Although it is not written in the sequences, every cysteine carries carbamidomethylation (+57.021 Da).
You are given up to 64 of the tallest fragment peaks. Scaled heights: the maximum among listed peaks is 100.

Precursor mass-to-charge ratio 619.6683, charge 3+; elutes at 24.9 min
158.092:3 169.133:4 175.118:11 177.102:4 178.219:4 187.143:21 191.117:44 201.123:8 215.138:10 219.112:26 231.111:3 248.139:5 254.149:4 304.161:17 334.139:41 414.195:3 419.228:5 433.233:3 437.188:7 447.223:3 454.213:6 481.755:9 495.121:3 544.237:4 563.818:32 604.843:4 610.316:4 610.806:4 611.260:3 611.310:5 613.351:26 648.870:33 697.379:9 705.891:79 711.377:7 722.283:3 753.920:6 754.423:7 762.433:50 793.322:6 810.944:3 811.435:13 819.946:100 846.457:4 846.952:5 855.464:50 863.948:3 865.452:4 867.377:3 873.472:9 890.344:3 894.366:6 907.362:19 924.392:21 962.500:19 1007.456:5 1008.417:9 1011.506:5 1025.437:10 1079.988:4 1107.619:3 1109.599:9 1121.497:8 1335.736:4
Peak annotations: 175.118 [y1], 304.161 [y2], 873.472 [y7], 563.818 [y9^2], 613.351 [y10^2], 648.870 [y11^2], 705.891 [y12^2], 762.433 [y13^2], 819.946 [y14^2], 855.464 [y15^2], 219.112 [b2], 334.139 [b3], 447.223 [b4], 158.092 [y1-17], 1109.599 [y9-17], 604.843 [y10-17^2], 697.379 [y12-17^2], 753.920 [y13-17^2], 810.944 [y14-18^2], 811.435 [y14-17^2], 846.457 [y15-18^2], 846.952 [y15-17^2], 544.237 [b5-17], 191.117 [a2], 419.228 [a4], 414.195 [internal-ADLN], 754.423 [y13-17^2 isotope]
Suggested sequence: FADLNAVPRPSKKEER
ID confidence: 99%
Other candidates: none
PTMs: none
Theoretical neutral mass: 1855.9904 Da
Precursor error: -4.0 ppm
Intensity explained: 70%
Source protein: Cytosol non-specific dipeptidase (Fjoh_2400, A5FH86)
Observed mass: 1855.983 Da

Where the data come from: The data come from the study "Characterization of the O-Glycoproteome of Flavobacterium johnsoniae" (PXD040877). The sample was prepared from Flavobacterium johnsoniae UW101. Peptides were generated by digestion with trypsin. The mass spectrometer was Orbitrap Fusion Lumos.